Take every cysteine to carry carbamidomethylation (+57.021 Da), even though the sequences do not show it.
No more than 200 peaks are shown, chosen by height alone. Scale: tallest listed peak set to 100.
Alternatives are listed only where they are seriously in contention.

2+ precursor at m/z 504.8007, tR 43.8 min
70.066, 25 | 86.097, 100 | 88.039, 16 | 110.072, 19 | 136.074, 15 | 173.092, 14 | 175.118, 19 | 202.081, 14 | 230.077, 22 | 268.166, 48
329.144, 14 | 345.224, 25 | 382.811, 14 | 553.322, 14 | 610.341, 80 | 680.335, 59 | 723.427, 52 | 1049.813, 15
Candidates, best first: {"ATILGHIQR": "99%"}
Modifications: none
Formula: C44H77N15O12
Calculated monoisotopic mass: 1007.5876 Da
Precursor mass error: -0.8 ppm
Matched intensity: 61%
Bond coverage: 5 of 8
From protein: 6-phosphofructokinase (NMQ05_10515, A0ACD4B289)
Position in protein: 267-275
Peak assignments: 175.118 is y1; 553.322 is y4; 610.341 is y5; 723.427 is y6; 173.092 is b2; 268.166 is b3-H2O; 86.097 is L/I immonium; 110.072 is H immonium

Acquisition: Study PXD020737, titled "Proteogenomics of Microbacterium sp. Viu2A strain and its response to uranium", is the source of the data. In terms of species, the sample is from Microbacterium sp. The sample: strain: Viu2A. Proteolysis was carried out with trypsin. Acquisition was done on Q Exactive HF.